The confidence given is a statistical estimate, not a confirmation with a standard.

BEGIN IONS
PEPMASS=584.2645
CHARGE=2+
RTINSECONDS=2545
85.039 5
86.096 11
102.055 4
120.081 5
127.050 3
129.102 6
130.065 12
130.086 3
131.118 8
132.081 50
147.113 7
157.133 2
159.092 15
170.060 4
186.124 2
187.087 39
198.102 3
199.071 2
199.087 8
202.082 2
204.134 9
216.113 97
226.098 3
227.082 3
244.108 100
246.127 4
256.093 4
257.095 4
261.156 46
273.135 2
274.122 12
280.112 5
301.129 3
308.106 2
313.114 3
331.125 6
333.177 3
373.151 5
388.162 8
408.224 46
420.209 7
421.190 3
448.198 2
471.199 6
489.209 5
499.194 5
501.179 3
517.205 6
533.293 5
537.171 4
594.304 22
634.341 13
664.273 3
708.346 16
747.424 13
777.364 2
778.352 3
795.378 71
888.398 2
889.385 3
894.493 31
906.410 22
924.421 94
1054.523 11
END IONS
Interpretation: GWESNWFGGK
Probability: 0.99
Could also be: -
Mods: none; Theoretical neutral mass: 1166.5145 Da; Cleavages seen: 8 of 9; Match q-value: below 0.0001; Precursor neutral mass: 1166.514 Da; Residues the ladder does not order: G1-W2
Labelled peaks: Imm-E (102.055) | Imm-F (120.081) | y1-H2O (129.102) | y1-NH3 (130.086) | y1 (147.113) | Imm-W (159.092) | y2-H2O (186.124) | int SN (202.082) | y2 (204.134) | a2 (216.113) | b2-H2O (226.098) | b2 (244.108) | y3 (261.156) | int NW-CO (273.135) | int NW (301.129) | int ESN-H2O (313.114) | int ESN (331.125) | b3 (373.151) | int SNW (388.162) | y4 (408.224) | int NWF (448.198) | int WESN (517.205) | y5 (594.304) | y6 (708.346) | y7-H2O (777.364) | y7-NH3 (778.352) | y7 (795.378) | y8-H2O (906.410) | y8 (924.421)
Further peaks fit a co-eluting peptide: IC[Carbamidomethyl]FLTLSGEK [z=2] - b2 (274.122) | y3 (333.177) | y4 (420.209) | b3 (421.190) | y5 (533.293) | y6 (634.341) | y7 (747.424) | y8 (894.493) | y9 (1054.523)

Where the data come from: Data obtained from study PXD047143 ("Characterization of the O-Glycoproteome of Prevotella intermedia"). The sample was taken from Prevotella intermedia ATCC 25611 = DSM 20706. Sample details: strain: ATCC 25611. Peptides were produced with trypsin as the protease. Mass spectrometer: Orbitrap Fusion Lumos.